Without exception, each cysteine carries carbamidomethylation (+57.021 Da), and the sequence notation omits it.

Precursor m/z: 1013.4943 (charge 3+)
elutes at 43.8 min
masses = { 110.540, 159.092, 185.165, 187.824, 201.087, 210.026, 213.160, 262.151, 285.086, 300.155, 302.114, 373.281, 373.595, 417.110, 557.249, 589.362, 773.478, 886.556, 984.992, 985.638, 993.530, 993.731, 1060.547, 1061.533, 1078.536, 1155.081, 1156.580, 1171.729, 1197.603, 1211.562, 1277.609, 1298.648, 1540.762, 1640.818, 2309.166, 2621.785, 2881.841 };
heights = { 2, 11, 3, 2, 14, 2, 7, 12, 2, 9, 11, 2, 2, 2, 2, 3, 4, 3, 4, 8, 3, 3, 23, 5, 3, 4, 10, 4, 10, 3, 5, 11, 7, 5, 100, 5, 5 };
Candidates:
1. EAVWDEPGWSEIVELTHPLIQTMDSR, probability 0.90
Calculated monoisotopic mass: 3037.4491 Da; Precursor mass error: +3.9 ppm; Matched intensity: 73%; Backbone bonds with an ion: 9 of 25; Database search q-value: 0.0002; Precursor neutral mass: 3037.461 Da
Peak identities: 2309.166 (y20); 1060.547 (y9); 201.087 (b2); 262.151 (y2); 302.114 (int WD); 159.092 (immonium W); 1298.648 (y11); 1197.603 (y10); 300.155 (b3); 1540.762 (y13); 213.160 (int IV); 1155.081 (y20(2+)); 984.992 (y17(2+)); 185.165 (int IV-CO)

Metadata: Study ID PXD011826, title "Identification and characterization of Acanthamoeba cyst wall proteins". Sample: Acanthamoeba castellanii str. Neff. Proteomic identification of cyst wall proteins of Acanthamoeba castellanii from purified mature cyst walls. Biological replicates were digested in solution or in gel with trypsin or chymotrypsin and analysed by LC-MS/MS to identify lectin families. Conditions of this sample: strain: Neff; material: purified mature cyst walls. Proteins were cut into peptides with trypsin.